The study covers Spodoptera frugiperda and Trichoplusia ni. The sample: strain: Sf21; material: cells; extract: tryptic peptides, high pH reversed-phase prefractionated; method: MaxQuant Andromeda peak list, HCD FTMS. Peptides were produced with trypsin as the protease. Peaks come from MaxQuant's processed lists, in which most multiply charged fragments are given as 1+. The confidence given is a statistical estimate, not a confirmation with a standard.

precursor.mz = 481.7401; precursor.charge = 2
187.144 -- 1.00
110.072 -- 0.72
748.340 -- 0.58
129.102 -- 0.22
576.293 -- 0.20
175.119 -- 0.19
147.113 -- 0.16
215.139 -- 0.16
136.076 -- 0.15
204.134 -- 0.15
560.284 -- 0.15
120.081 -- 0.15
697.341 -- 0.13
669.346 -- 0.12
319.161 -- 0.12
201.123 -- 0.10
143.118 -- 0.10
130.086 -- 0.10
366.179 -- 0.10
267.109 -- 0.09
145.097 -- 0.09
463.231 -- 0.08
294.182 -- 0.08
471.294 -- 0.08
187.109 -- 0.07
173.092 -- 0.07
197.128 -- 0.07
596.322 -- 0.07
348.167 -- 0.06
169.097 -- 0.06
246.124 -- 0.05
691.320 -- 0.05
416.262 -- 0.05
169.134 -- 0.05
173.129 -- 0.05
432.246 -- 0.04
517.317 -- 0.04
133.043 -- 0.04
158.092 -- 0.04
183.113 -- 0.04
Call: TLGDC[Carbamidomethyl]AGLR
Match confidence: 99%
Modifications: carbamidomethylation on C5 | Mass error: +0.6 ppm | Bonds covered: 5 of 8 | Neutral mass: 961.466 Da | Peptide ends: one end was not made by the enzyme
Peak assignments: 133.043 [imm C(cam)], 158.092 [y1-NH3], 175.119 [y1], 187.144 [a2], 197.128 [b2-H2O], 215.139 [b2], 416.262 [y4], 576.293 [y5], 691.320 [y6], 748.340 [y7]